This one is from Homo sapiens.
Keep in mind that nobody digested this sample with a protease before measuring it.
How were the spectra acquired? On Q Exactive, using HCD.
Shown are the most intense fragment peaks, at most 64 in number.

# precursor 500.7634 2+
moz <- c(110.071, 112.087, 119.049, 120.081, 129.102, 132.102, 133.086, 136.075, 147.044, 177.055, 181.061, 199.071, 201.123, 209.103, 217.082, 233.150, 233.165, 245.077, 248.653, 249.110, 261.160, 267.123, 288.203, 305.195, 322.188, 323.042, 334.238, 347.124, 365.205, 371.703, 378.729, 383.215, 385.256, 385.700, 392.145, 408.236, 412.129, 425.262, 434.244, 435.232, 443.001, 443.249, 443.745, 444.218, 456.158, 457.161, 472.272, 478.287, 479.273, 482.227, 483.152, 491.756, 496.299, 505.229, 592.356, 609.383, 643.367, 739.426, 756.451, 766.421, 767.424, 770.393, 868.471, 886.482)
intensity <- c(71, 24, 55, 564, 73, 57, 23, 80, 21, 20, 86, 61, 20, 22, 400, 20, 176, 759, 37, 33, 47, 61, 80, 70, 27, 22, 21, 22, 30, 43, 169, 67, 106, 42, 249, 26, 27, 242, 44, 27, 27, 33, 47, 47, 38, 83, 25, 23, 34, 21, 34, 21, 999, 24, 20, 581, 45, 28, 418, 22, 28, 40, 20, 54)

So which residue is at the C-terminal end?
It is leucine or isoleucine (L/I).

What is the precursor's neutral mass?
999.512 Da, found by subtracting 1.00728 from the m/z and multiplying the difference by 2.

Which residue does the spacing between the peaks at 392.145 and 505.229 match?
Difference 113.084, in line with leucine or isoleucine (L/I) (residue mass 113.084).

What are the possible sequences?
1. DEFIAHRL (high, 99%)

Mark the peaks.
y1+ at 132.102; y2+ at 288.203; y3+ at 425.262; y4+ at 496.299; y4++ at 248.653; y5+ at 609.383; y5++ at 305.195; y6+ at 756.451; y6++ at 378.729; y7++ at 443.249; b2+ at 245.077; b3+ at 392.145; b4+ at 505.229; y3-NH3+ at 408.236; y4-H2O+ at 478.287; y4-NH3+ at 479.273; y5-NH3+ at 592.356; y6-NH3+ at 739.426; y7-NH3+ at 868.471; y7-H2O++ at 434.244; a2+ at 217.082; precursor-H2O++ at 491.756; int AH at 209.103; int FI-CO at 233.165; int FI at 261.160; int IAH at 322.188; int AHR at 365.205; imm. H at 110.071; imm. R-NH3 at 112.087; imm. F at 120.081

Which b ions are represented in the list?
b2, b3 and b4.

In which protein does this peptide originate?
DNA-directed RNA polymerase II subunit RPB3 (POLR2C, P19387), residues 61 to 68.

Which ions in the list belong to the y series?
y1, y2, y3, y4, y5, y6 and y7.